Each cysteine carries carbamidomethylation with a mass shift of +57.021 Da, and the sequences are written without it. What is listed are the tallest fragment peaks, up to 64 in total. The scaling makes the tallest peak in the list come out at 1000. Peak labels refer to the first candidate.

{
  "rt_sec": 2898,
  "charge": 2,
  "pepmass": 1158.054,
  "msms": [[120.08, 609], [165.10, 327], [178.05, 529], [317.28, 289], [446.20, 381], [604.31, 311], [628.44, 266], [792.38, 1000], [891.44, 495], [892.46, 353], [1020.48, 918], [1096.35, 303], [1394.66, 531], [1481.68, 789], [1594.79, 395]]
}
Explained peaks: 604.31 y5+, 792.38 y7+, 891.44 y8+, 1394.66 y12+, 1481.68 y13+, 1594.79 y14+, 1020.48 y18++, 120.08 Imm-F
Assignment: FQPGYQLSNNQFVSTSDINR (prob. 90%)
Chemical formula: C101H151N29O34; Calculated mass: 2314.0978 Da; Share of listed intensity explained: 67%; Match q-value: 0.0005; Neutral mass: 2314.093 Da; Residues the ladder does not order: F1-Q2, P3-Q6, N9-F12, S14-T15, S16-R20

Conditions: Protein digestion was performed with trypsin. Setup: Q Exactive, HCD.